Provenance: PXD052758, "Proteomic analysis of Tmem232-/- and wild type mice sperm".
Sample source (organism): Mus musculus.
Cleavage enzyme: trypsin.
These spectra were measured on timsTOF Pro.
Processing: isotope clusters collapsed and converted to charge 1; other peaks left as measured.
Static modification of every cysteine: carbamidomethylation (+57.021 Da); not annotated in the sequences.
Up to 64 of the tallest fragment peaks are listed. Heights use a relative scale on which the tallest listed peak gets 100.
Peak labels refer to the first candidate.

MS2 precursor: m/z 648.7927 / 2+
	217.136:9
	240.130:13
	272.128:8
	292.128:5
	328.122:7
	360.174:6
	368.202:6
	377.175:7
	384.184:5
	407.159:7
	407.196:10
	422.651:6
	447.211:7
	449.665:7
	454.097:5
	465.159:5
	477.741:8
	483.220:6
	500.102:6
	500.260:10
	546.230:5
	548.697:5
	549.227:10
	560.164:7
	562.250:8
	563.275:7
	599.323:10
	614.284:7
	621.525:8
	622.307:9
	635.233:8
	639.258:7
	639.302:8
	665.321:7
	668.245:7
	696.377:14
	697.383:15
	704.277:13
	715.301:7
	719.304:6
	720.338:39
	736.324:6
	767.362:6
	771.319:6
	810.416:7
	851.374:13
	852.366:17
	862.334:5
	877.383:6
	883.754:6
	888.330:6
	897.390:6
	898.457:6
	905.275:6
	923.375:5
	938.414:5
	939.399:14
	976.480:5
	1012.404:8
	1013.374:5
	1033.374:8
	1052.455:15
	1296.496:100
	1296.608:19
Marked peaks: 500.260 y4, 720.338 y6 +GY, 851.374 y7 +M, 938.414 y8 +S, 1052.455 y9 +N, 368.202 y3-H2O, 217.136 a2
Best candidate: MLNSMGYNPNR [high]
Monoisotopic mass: 1295.5751 Da | Precursor mass error: -3.3 ppm | Intensity explained: 15% | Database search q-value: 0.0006 | Protein match: Adenylate kinase 8 (Ak8, Q32M07) | Taxon: Mus musculus | Precursor neutral mass: 1295.571 Da